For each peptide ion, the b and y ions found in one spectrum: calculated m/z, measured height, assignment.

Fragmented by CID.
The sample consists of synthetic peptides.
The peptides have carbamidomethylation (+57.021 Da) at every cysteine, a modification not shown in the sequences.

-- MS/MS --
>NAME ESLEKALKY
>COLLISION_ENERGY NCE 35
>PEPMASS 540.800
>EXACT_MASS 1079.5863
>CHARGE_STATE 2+
[182.0812, 65] y1+
[217.0819, 12] b2+
[294.1554, 15] b5++
[310.1761, 70] y2+
[330.1660, 7] b3+
[376.2211, 11] y6++
[423.2602, 25] y3+
[432.7631, 51] y7++
[450.2635, 82] b8++
[459.2086, 88] b4+
[476.2791, 87] y8++
[494.2973, 45] y4+
[587.3035, 7] b5+
[622.3923, 75] y5+
[658.3406, 17] b6+
[751.4349, 50] y6+
[771.4247, 100] b7+
[864.5189, 28] y7+
[899.5197, 63] b8+
[951.5510, 2] y8+

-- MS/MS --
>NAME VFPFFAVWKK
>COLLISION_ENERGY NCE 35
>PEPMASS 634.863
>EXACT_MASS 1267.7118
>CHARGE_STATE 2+
[247.1441, 3] b2+
[275.2078, 1] y2+
[316.2000, 1] y5++
[344.1969, 1] b3+
[461.2871, 2] y3+
[463.2683, 1] y7++
[491.2653, 1] b4+
[511.7947, 100] y8++
[560.3555, 1] y4+
[585.3289, 7] y9++
[631.3926, 1] y5+
[638.3337, 1] b5+
[709.3708, 1] b6+
[778.4610, 5] y6+
[808.4392, 1] b7+
[925.5294, 2] y7+
[994.5186, 1] b8+
[1022.5822, 20] y8+
[1122.6135, 1] b9+
[1169.6506, 1] y9+

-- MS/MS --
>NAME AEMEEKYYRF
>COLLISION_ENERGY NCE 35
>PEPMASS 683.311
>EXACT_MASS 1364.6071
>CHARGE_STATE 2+
[201.0870, 5] b2+
[322.1874, 7] y2+
[332.1275, 5] b3+
[388.7081, 2] y5++
[441.1891, 4] b7++
[453.2294, 9] y6++
[461.1701, 6] b4+
[485.2507, 25] y3+
[583.2710, 100] y8++
[590.2126, 11] b5+
[600.7713, 77] b9++
[648.3140, 79] y4+
[718.3076, 3] b6+
[776.4090, 36] y5+
[881.3710, 9] b7+
[905.4516, 40] y6+
[1034.4941, 18] y7+
[1044.4343, 8] b8+
[1165.5347, 12] y8+

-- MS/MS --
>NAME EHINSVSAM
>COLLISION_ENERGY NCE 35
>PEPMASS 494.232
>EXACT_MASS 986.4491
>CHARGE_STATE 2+
[150.0583, 35] y1+
[221.0954, 27] y2+
[267.1088, 2] b2+
[291.1375, 1] b5++
[308.1275, 54] y3+
[340.6718, 3] b6++
[380.1928, 5] b3+
[384.1878, 4] b7++
[407.1959, 7] y4+
[419.7063, 22] b8++
[429.7105, 5] y8++
[494.2279, 1] y5+
[494.2358, 1] b4+
[581.2678, 6] b5+
[608.2708, 4] y6+
[680.3362, 75] b6+
[721.3549, 8] y7+
[767.3682, 39] b7+
[838.4053, 100] b8+
[858.4138, 1] y8+

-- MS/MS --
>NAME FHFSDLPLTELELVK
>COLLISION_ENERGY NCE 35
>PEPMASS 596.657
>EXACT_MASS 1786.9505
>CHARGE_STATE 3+
[246.1812, 5] y2+
[285.1346, 11] b2+
[301.1996, 1] y5++
[317.6346, 1] b5++
[359.2653, 6] y3+
[365.7209, 2] y6++
[374.1767, 5] b6++
[416.2448, 22] y7++
[422.7030, 56] b7++
[432.2030, 3] b3+
[472.7868, 1] y8++
[479.2451, 36] b8++
[488.3079, 19] y4+
[519.2350, 1] b4+
[521.3132, 69] y9++
[529.7689, 42] b9++
[577.8552, 2] y10++
[601.3920, 15] y5+
[634.2620, 8] b5+
[635.3687, 2] y11++
[650.8323, 25] b11++
[678.8847, 1] y12++
[715.3535, 18] b12++
[730.4345, 31] y6+
[747.3461, 79] b6+
[752.4189, 2] y13++
[771.8956, 30] b13++
[821.4298, 100] b14++
[831.4822, 54] y7+
[844.3988, 2] b7+
[944.5663, 10] y8+
[957.4828, 13] b8+
[1041.6190, 5] y9+
[1058.5305, 1] b9+
[1154.7031, 1] y10+
[1187.5731, 1] b10+
[1269.7301, 1] y11+
[1300.6572, 1] b11+
[1356.7621, 1] y12+
[1429.6998, 1] b12+

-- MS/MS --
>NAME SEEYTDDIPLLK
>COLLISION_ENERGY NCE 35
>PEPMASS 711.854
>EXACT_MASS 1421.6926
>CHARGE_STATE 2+
[217.0819, 7] b2+
[260.1969, 4] y2+
[346.1245, 16] b3+
[373.2809, 2] y3+
[407.2395, 1] y7++
[457.7633, 1] y8++
[470.3337, 100] y4+
[509.1878, 11] b4+
[539.2950, 1] y9++
[583.4178, 9] y5+
[603.8163, 12] y10++
[610.2355, 7] b5+
[668.3376, 1] y11++
[698.4447, 8] y6+
[725.2625, 2] b6+
[813.4716, 23] y7+
[840.2894, 7] b7+
[914.5193, 38] y8+
[953.3735, 39] b8+
[1050.4263, 1] b9+
[1077.5826, 24] y9+
[1163.5103, 3] b10+
[1206.6252, 14] y10+
[1276.5944, 11] b11+

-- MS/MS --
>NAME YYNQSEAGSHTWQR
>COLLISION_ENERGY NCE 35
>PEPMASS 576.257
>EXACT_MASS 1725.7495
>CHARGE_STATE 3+
[175.1190, 1] y1+
[245.1321, 1] y3++
[303.1775, 1] y2+
[327.1339, 7] b2+
[364.1854, 1] y5++
[436.2121, 2] y7++
[441.1768, 2] b3+
[471.7307, 6] y8++
[489.2568, 2] y3+
[536.2520, 3] y9++
[569.2334, 3] b10++
[569.2354, 3] b4+
[579.7679, 1] y10++
[590.3045, 2] y4+
[643.7972, 6] y11++
[656.2675, 1] b5+
[700.8187, 100] y12++
[712.7969, 1] b12++
[727.3634, 1] y5+
[782.3504, 14] y13++
[785.3101, 1] b6+
[814.3954, 1] y6+
[856.3472, 1] b7+
[871.4169, 1] y7+
[913.3687, 1] b8+
[942.4540, 1] y8+
[1000.4007, 1] b9+
[1071.4966, 1] y9+
[1158.5287, 1] y10+
[1238.5072, 1] b11+
[1286.5873, 1] y11+

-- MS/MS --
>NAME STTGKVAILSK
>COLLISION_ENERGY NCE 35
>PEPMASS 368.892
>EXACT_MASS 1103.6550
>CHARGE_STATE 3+
[117.5761, 1] y2++
[147.1128, 2] y1+
[174.1181, 1] y3++
[189.0870, 18] b2+
[230.6601, 5] y4++
[234.1448, 3] y2+
[238.1292, 1] b5++
[266.1787, 3] y5++
[287.6634, 2] b6++
[290.1347, 2] b3+
[315.7129, 6] y6++
[323.1819, 7] b7++
[347.1561, 24] b4+
[347.2289, 24] y3+
[379.7240, 4] b8++
[379.7604, 4] y7++
[408.2711, 11] y8++
[436.2660, 3] b9++
[458.7949, 100] y9++
[460.3130, 16] y4+
[475.2511, 6] b5+
[479.7820, 9] b10++
[509.3188, 7] y10++
[531.3501, 6] y5+
[574.3195, 2] b6+
[630.4185, 2] y6+
[645.3566, 3] b7+
[758.4407, 1] b8+
[758.5134, 1] y7+
[871.5247, 1] b9+

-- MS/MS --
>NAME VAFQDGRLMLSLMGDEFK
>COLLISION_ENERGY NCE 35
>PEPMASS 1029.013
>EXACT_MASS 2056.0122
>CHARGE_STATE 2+
[294.1812, 9] y2+
[318.1812, 5] b3+
[423.2238, 34] y3+
[446.2398, 4] b4+
[520.2601, 10] y9++
[538.2507, 23] y4+
[561.2667, 17] b5+
[566.3026, 22] b10++
[595.2722, 62] y5+
[618.2882, 13] b6+
[642.3223, 12] y11++
[666.3607, 6] b12++
[720.3729, 13] y12++
[726.3127, 67] y6+
[748.8836, 55] y13++
[760.3916, 11] b14++
[774.3893, 32] b7+
[806.3971, 17] y14++
[839.3968, 64] y7+
[870.4264, 25] y15++
[882.4264, 34] b16++
[887.4734, 36] b8+
[926.4288, 87] y8+
[943.9606, 25] y16++
[955.9606, 10] b17++
[979.4791, 46] y17++
[1018.5139, 41] b9+
[1039.5128, 24] y9+
[1131.5979, 100] b10+
[1170.5533, 22] y10+
[1218.6300, 50] b11+
[1283.6375, 14] y11+
[1331.7140, 63] b12+
[1439.7385, 23] y12+
[1462.7545, 81] b13+
[1496.7600, 60] y13+
[1519.7760, 24] b14+
[1611.7869, 5] y14+
[1634.8029, 64] b15+
[1739.8455, 2] y15+
[1763.8455, 50] b16+
[1886.9139, 3] y16+
[1910.9139, 16] b17+

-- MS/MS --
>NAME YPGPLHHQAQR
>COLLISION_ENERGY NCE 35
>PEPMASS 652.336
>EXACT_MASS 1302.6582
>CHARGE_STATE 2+
[261.1234, 2] b2+
[303.1775, 1] y2+
[318.1448, 1] b3+
[320.1697, 1] y5++
[333.1739, 1] b6++
[374.2146, 5] y3+
[388.6992, 8] y6++
[415.1976, 1] b4+
[445.2412, 1] y7++
[465.7327, 1] b8++
[493.7676, 21] y8++
[501.2512, 1] b9++
[502.2732, 9] y4+
[522.2783, 100] y9++
[528.2817, 4] b5+
[565.2805, 1] b10++
[570.8047, 31] y10++
[639.3322, 22] y5+
[665.3406, 6] b6+
[776.3911, 10] y6+
[802.3995, 3] b7+
[889.4751, 1] y7+
[930.4581, 2] b8+
[986.5279, 6] y8+
[1001.4952, 1] b9+
[1043.5493, 8] y9+
[1129.5537, 2] b10+
[1140.6021, 1] y10+